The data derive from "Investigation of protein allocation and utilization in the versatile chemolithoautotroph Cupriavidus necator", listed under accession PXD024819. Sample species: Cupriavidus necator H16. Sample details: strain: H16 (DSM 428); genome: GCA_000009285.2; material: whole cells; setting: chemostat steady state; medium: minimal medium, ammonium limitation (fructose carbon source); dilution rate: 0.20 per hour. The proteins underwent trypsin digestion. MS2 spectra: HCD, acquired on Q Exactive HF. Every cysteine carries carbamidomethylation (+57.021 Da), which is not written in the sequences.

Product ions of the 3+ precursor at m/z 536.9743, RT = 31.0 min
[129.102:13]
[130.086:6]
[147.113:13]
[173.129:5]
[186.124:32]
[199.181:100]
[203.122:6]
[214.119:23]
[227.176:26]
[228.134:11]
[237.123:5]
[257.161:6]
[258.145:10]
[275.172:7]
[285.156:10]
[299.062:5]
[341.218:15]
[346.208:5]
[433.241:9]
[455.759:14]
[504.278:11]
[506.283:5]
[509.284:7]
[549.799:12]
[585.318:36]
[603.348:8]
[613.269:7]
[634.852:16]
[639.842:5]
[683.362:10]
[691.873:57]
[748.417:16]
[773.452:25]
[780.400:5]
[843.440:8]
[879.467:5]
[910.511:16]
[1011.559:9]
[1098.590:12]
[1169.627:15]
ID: IINVASTHGLVASAQK
Conf.: 0.99
Could also be: none in contention
Elemental formula: C70H121N21O22 | Share of listed intensity explained: 91% | Backbone bonds with an ion: 14 of 15 | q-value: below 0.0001 | Protein match: D-beta-hydroxybutyrate dehydrogenase (hbdH1, Q9X6U2) | Residues: 135-150 | Taxon: Cupriavidus necator | Order taken from the database: G9-L10
Assigned peaks: 129.102 y1-H2O; 130.086 y1-NH3; 147.113 y1; 186.124 internal NV-CO; 199.181 a2; 214.119 internal NV; 227.176 b2; 228.134 internal IN; 257.161 y2-H2O; 258.145 y2-NH3; 275.172 y2; 285.156 internal NVA; 341.218 b3; 346.208 y3; 433.241 y4; 455.759 y9 2+; 504.278 y5; 506.283 y10 2+; 549.799 y11 2+; 585.318 y12 2+; 603.348 y6; 634.852 y13 2+; 683.362 y14-NH3 2+; 691.873 y14 2+; 748.417 y15 2+; 773.452 y8; 910.511 y9; 1011.559 y10; 1098.590 y11; 1169.627 y12